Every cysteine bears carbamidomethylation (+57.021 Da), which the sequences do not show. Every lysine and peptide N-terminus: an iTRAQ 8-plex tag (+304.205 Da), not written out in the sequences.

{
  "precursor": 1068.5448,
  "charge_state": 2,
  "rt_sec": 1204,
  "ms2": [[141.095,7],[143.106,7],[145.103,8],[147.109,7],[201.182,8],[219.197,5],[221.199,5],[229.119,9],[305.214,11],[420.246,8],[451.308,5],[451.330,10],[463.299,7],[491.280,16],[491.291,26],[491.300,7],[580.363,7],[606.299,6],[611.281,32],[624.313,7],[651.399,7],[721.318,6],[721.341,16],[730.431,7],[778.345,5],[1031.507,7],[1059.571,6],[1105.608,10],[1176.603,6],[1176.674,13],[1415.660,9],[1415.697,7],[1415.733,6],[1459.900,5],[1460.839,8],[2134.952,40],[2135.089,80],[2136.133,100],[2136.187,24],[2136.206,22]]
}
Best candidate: WPQEDAPDEIAEK
ID confidence: 90%
Formula: C81[13C]14H146N22[15N]2O31
Cleavages seen: 4 of 12
Interpreted peaks: {"b1": 491.29, "whole tag": 305.21, "y7": 1105.61, "y3": 651.40, "b6": 1031.51, "a1": 463.30, "y2": 580.36}

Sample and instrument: Sample: Arachis hypogaea. The sample: run type: fraction series; material: shell; extract: high-pH reversed-phase peptide fraction; itraq channels: mixed treatment conditions. Proteolytic enzyme: trypsin. Acquisition instrument: TripleTOF 5600.